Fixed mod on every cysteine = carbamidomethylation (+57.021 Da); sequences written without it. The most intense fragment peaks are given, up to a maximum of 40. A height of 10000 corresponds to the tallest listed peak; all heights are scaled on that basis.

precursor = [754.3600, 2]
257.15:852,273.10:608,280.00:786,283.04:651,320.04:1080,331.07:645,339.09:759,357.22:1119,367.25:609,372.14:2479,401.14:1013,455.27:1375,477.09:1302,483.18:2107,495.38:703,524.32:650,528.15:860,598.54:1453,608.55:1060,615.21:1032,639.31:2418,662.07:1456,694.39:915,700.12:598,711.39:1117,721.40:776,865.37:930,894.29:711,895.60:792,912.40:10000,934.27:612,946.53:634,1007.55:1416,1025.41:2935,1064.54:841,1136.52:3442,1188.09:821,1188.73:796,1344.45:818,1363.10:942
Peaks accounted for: y2-H2O+ = 257.15; b3+ = 320.04; y3+ = 372.14; a4+ = 455.27; b4+ = 483.18; y5+ = 615.21; a7+ = 865.37; y7-H2O+ = 894.29; y7+ = 912.40; b8+ = 1007.55; y8+ = 1025.41; b9+ = 1136.52; y9+ = 1188.73; b11-NH3+ = 1344.45
Possible identities:
  TAFYICHNEPQK, probability 0.99
Mods: only the fixed ones; Calculated mass: 1506.6925 Da; Mass error: +8.5 ppm; Cleavages seen: 6 of 11; Measured neutral mass: 1506.705 Da; Residues whose order the peaks leave open: T1-F3, C6-H7, P10-K12

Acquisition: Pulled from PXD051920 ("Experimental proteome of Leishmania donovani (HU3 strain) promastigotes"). Sample: Leishmania donovani. Digested with trypsin. The mass spectrometer used for acquisition was LTQ Orbitrap Velos. Fragment tolerance: 0.5 m/z.